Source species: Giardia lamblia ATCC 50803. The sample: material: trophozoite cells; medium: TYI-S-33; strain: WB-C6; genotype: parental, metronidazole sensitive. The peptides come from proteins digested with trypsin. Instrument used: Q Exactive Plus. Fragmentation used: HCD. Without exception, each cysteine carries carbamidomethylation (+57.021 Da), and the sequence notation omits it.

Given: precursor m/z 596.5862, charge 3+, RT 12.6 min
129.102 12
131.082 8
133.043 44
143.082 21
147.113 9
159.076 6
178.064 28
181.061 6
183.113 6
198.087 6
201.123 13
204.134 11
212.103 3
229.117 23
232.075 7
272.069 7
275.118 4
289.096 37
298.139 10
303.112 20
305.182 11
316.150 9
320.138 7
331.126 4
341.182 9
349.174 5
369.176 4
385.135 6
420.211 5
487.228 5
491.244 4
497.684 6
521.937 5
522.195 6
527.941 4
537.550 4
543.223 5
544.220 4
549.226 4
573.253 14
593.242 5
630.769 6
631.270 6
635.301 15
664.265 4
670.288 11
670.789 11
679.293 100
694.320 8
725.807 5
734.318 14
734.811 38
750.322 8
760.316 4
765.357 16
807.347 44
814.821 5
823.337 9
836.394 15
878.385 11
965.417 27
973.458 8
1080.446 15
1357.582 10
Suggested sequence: AACQPDGDHAATCQTGK
P(correct): 99%
Other candidates: none found
Calculated monoisotopic mass: 1786.7363 Da | Cleavages seen: 12 of 16 | From protein: VSP (GL50803_0050259, A0A644F8E1) | Taxon: Giardia intestinalis | Measured neutral mass: 1786.737 Da | Peptide ends: one end was not made by the enzyme
Fragment ions: 147.113: y1, 204.134: y2, 305.182: y3, 694.320: y6, 765.357: y7, 836.394: y8, 973.458: y9, 487.228: y9²⁺, 573.253: y11²⁺, 630.769: y12²⁺, 1357.582: y13, 679.293: y13²⁺, 823.337: y15²⁺, 549.226: y15³⁺, 143.082: b2, 303.112: b3, 129.102: y1-H2O, 670.288: y13-H2O²⁺, 734.318: y14-H2O²⁺, 734.811: y14-NH3²⁺, 814.821: y15-NH3²⁺, 275.118: a3, 131.082: internal TG-CO, 159.076: internal TG, 232.075: internal AC, 289.096: internal CQ, 385.135: internal PDGD, 522.195: internal PDGDH, 133.043: imm C(cam), 631.270: y12²⁺ 13C, 670.789: y13-H2O²⁺ 13C